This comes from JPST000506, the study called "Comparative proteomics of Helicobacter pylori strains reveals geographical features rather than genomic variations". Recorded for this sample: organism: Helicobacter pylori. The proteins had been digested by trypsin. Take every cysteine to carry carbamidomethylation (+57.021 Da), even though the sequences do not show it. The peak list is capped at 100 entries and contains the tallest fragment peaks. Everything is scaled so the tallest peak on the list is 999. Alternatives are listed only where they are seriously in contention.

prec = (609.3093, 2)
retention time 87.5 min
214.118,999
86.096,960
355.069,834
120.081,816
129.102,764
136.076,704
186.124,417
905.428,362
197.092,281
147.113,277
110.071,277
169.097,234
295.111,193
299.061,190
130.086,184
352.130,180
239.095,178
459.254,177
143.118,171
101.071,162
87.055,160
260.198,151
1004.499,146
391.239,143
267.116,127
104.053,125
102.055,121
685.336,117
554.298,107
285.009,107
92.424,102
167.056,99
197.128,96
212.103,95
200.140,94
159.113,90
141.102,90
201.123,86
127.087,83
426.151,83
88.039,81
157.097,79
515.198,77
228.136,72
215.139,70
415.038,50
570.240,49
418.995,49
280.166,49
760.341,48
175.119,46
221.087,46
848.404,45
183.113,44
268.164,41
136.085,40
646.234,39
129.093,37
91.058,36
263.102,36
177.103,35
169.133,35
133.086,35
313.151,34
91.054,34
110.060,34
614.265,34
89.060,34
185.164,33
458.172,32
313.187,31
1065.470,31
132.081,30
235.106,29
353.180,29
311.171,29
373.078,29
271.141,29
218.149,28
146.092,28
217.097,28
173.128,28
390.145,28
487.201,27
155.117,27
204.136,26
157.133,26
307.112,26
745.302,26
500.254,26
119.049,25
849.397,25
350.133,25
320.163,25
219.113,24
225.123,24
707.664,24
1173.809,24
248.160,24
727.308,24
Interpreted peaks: y1+ 147.113, y2+ 260.198, y3+ 391.239, y4+ 554.298, y5+ 685.336, y6+ 848.404, y7+ 905.428, y8+ 1004.499, b2+ 214.118, b3+ 313.187, y1-H2O+ 129.102, y1-NH3+ 130.086, b2-NH3+ 197.092, b4-NH3+ 353.180, a2+ 186.124, int(NVG) 271.141, int(VGY) 320.163, int(GYM) 352.130, int(MYM) 426.151, int(YMY) 458.172, int(GYMY) 515.198, immonium L/I 86.096, immonium N 87.055, immonium M 104.053, immonium Y 136.076
Putative IDs:
1) VNVGYMYMIK, probability 99%
Modified residues: none | Elemental formula: C56H88N12O14S2 | Calculated mass: 1216.5984 Da | Precursor error: +4.6 ppm | Intensity explained: 50% | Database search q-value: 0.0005 | Residues the ladder does not order: V1-N2